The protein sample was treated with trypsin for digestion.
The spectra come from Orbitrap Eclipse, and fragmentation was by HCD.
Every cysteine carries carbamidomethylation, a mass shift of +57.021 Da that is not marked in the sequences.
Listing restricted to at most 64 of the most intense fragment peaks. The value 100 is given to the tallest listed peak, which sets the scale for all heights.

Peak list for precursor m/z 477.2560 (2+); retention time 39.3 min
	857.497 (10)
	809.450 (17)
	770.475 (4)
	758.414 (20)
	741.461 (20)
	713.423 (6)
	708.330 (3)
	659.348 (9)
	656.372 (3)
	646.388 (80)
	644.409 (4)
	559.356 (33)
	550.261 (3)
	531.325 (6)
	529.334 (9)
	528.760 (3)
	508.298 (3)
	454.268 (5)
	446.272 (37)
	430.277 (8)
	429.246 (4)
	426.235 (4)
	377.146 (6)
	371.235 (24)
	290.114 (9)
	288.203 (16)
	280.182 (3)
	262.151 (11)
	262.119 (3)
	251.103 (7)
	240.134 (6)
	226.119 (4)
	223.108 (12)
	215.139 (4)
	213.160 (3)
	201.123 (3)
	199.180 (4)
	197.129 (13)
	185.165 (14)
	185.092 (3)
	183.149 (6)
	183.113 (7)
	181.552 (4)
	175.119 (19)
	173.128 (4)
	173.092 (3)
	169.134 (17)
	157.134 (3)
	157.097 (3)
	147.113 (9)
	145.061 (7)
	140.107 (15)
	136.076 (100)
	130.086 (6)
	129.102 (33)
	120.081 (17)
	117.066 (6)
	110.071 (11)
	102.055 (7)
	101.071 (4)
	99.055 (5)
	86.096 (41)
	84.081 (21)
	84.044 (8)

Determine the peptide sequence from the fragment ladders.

At charge 2+, a precursor m/z of 477.2560 gives a neutral mass of 952.497 Da.

y series, read from the C-terminus, starting from water plus a proton (19.018):
y1 175.119: +156.101 = R
y2 262.151: +87.032 = S
y ion 446.272: +184.121 = possibly A + L/I
y ion 559.356: +113.084 = L/I
y ion 646.388: +87.032 = S
y ion 809.450: +163.062 = Y
Whole peptide (MH+) minus the last y ion: 144.05 = possibly G + S

Combined: {144.05}YSL{184.121}SR. These steps give only the mass of each gap. Leu and Ile weigh the same, so both are written L.

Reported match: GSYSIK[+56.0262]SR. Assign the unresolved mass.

144.05 = GS (calculated 144.053)
184.121 = K[+56.0262] (calculated 184.121)
Whole peptide: calculated 952.498 Da, measured 952.497.

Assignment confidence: 90%
Annotation: 175.119 -> y1; 262.151 -> y2; 446.272 -> y3; 559.356 -> y4; 280.182 -> y4++; 646.388 -> y5; 809.450 -> y6; 145.061 -> b2; 429.246 -> y3-NH3; 290.114 -> b3-H2O; 377.146 -> b4-H2O; 117.066 -> a2; 173.128 -> int SI-CO; 183.113 -> int SI-H2O; 201.123 -> int SI; 223.108 -> int SY-CO; 251.103 -> int SY; 86.096 -> L/I immonium; 136.076 -> Y immonium